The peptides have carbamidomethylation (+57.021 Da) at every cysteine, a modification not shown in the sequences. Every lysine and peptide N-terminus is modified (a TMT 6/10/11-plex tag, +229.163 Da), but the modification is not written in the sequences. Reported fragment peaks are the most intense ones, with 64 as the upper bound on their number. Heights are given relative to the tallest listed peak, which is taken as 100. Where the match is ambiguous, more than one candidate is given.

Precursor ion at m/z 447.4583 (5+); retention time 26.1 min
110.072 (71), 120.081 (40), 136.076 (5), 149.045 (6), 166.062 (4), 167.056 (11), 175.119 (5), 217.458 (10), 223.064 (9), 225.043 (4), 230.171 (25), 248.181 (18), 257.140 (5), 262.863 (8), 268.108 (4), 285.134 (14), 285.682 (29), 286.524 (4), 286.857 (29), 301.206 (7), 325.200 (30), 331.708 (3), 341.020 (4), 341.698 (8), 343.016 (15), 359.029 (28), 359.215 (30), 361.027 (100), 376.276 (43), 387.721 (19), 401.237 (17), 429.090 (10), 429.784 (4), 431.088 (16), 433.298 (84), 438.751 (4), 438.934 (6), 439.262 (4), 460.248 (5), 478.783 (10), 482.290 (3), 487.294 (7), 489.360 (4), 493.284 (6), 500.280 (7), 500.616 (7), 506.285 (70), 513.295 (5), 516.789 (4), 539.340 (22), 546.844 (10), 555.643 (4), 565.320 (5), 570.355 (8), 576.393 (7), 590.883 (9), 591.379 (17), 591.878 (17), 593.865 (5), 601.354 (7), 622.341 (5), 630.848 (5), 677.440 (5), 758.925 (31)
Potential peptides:
* RKDDVELSDFHGK: 99%
Modifications: only the fixed ones
Formula: C90[13C]12H164N23[15N]3O29
Precursor error: +3.6 ppm
Explained intensity: 57%
Order taken from the database: R1-D3, V5-E6, S8-D9
Identified fragments: {"y1": 376.28, "y2": 433.30, "y3": 570.36, "y3(2+)": 285.68, "y4(2+)": 359.22, "y6(2+)": 460.25, "y7(2+)": 516.79, "y9(2+)": 630.85, "b3(2+)": 429.78, "b3(3+)": 286.86, "b4(2+)": 487.29, "b4(3+)": 325.20, "b6(2+)": 601.35, "b6(3+)": 401.24, "b7(3+)": 438.93, "b9(2+)": 758.93, "b9(3+)": 506.29, "y9-NH3(2+)": 622.34, "b4-NH3(2+)": 478.78, "internal-FH-CO": 257.14, "internal-FH": 285.13, "immonium H": 110.07, "immonium F": 120.08, "tag ion": 230.17}

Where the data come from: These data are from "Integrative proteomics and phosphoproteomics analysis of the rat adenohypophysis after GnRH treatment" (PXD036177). Derived from Rattus norvegicus. Experimental condition: material: adenohypophysis; multiplexed conditions: negative control and GnRH (gonadorelin) treated. The digest was prepared with trypsin. The instrument in this experiment was Q Exactive HF; ions were fragmented by HCD.